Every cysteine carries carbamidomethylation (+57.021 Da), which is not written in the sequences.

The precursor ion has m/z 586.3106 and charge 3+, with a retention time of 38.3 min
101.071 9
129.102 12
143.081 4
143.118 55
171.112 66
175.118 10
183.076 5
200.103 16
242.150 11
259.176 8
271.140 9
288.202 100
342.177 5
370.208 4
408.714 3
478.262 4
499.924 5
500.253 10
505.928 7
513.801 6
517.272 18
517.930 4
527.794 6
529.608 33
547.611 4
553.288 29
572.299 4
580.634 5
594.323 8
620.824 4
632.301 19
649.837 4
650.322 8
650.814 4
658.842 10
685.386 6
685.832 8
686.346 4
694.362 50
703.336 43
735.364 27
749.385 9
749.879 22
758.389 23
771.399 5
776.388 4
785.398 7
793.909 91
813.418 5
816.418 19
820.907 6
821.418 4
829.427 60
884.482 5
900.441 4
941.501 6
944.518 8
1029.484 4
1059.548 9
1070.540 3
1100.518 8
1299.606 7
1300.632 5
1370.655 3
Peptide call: VAAQAEKDKLADNDIR
Est. probability: 99%
Modified residues: none
Elemental formula: C73H125N23O27
Intensity explained: 87%
Backbone bonds with an ion: 14 of 15
Neutral mass: 1755.910 Da
Assignments:
  175.118 y1
  288.202 y2
  517.272 y4
  632.301 y5
  703.336 y6
  816.418 y7
  408.714 y7^2+
  944.518 y8
  1059.548 y9
  594.323 y10^2+
  658.842 y11^2+
  694.362 y12^2+
  758.389 y13^2+
  505.928 y13^3+
  793.909 y14^2+
  529.608 y14^3+
  829.427 y15^2+
  553.288 y15^3+
  171.112 b2
  242.150 b3
  370.208 b4
  813.418 b8
  941.501 b9
  527.794 b10^2+
  620.824 b12^2+
  735.364 b14^2+
  500.253 y4-17
  649.837 y11-18^2+
  650.322 y11-17^2+
  749.385 y13-18^2+
  749.879 y13-17^2+
  785.398 y14-17^2+
  820.907 y15-17^2+
  143.118 a2
  580.634 precursor-17^3+
  143.081 AA internal
  200.103 AQ internal
  271.140 AAQ internal
  342.177 AAQA internal
  101.071 Imm-Q

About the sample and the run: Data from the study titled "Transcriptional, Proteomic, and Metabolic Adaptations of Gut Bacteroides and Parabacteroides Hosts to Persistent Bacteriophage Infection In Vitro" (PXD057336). Proteins were cut into peptides with trypsin. Spectra were acquired by HCD fragmentation; the instrument was Orbitrap Exploris 480.